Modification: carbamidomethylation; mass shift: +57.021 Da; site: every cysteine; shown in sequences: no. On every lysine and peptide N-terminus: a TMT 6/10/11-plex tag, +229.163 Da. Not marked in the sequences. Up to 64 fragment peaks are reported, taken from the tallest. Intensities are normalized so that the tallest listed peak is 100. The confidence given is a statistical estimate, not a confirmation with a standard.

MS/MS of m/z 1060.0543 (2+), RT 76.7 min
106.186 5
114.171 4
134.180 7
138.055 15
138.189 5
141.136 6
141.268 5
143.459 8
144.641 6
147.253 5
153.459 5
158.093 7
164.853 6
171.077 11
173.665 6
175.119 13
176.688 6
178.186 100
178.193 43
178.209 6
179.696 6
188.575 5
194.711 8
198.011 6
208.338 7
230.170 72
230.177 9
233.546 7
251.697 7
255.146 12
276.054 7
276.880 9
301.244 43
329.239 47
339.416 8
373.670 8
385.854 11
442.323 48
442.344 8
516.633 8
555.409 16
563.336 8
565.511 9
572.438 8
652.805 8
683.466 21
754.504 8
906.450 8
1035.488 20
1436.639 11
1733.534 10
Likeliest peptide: VLLQASQDENFGNTTPR, very strong, 99%
Monoisotopic mass: 2118.0908 Da | Precursor mass error: +1.5 ppm | Share of listed intensity explained: 45% | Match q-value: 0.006 | Protein's organism: Homo sapiens | Stretches of unproven order: S6-D8, N10-P16
Marked peaks:
m/z 230.170: tag ion
m/z 442.323: b2
m/z 329.239: b1
m/z 301.244: a1
m/z 683.466: b4
m/z 1035.488: y9
m/z 555.409: b3
m/z 175.119: y1
m/z 255.146: y2-NH3
m/z 1436.639: y13
m/z 906.450: y8
m/z 754.504: b5
m/z 158.093: y1-NH3

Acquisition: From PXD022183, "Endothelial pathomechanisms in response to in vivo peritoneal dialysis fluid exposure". The sample material stems from Homo sapiens. Protein digestion was performed with trypsin. Run on Q Exactive, fragmented with HCD.